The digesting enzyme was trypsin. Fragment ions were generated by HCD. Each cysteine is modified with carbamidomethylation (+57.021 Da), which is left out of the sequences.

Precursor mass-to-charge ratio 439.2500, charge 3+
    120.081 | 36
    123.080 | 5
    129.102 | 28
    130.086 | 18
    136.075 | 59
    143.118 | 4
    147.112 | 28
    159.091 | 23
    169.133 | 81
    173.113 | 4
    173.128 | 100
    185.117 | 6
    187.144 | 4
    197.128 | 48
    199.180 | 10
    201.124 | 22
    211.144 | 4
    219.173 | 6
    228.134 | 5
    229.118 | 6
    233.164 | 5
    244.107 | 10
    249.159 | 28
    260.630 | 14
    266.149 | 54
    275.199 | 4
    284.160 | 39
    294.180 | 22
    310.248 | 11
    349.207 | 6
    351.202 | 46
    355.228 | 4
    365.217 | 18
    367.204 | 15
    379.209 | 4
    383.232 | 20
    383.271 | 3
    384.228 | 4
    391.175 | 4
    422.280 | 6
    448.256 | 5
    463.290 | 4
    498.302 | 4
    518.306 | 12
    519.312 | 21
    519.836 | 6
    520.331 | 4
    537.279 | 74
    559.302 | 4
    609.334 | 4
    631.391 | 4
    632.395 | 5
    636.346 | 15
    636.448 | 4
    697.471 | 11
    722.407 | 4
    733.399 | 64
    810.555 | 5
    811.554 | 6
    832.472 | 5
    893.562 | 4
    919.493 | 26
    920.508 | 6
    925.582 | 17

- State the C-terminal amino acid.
  Lysine, i.e. K.

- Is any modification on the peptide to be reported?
  Nope.

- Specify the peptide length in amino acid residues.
  It has 12 residues.

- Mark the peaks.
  {"y1": 147.112, "y2": 294.180, "y3": 351.202, "y4": 537.279, "y5": 636.346, "y6": 733.399, "y6^2": 367.204, "y7": 832.472, "y8": 919.493, "b2": 201.124, "y1-H2O": 129.102, "y1-NH3": 130.086, "y4-NH3^2": 260.630, "a2": 173.128, "int. PV-CO": 169.133, "int. PV": 197.128, "int. LP": 211.144, "int. WG": 244.107, "int. PVS-H2O": 266.149, "int. PVS": 284.160, "int. WGF": 391.175, "imm(F)": 120.081, "imm(W)": 159.091}

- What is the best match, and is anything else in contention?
  SLPVSVPVWGFK
How sure: 99%

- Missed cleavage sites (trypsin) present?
  No missed sites.

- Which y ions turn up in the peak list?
  y1, y2, y3, y4, y5, y6, y7 and y8.

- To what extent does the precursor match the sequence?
  The m/z should be 439.2518 in theory, so the error is -4.1 ppm.

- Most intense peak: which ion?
  The peak at m/z 173.128 belongs to a2, i.e. the first 2 residues (SL), charge 1+, minus CO.